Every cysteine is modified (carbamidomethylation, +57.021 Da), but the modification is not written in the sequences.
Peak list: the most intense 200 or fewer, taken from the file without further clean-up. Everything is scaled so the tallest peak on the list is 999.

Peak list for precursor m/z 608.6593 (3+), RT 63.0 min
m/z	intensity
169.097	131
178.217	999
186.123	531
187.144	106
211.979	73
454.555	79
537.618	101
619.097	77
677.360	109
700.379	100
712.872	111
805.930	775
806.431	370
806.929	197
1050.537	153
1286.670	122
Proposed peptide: NVPNLHVMK(gg)AMQSLK [probable]
Molecular formula: C78H134N24O22S2; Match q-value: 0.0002; Observed mass: 1822.956 Da; Residues the ladder does not order: N1-V2, P3-N4, H6-V7, M8-K9, A10-K15
Peak annotations:
y13²⁺ 805.930
a2 186.123
y13²⁺+i 806.431
y13²⁺+2i 806.929
y8 1050.537
y10 1286.670
y6 677.360
y13³⁺ 537.618
y11²⁺ 700.379

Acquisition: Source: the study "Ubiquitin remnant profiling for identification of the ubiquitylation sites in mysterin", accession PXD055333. The biological material was derived from Homo sapiens. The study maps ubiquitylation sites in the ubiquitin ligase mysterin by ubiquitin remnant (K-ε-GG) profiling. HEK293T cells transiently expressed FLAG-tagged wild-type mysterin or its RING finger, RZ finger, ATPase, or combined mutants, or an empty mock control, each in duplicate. Recorded for this sample: strain: HEK293T; material: cells; extract: K-ε-GG ubiquitin remnant peptide enrichment. Cleaved with trypsin. The instrument was Orbitrap Fusion Lumos, and the fragmentation method was HCD.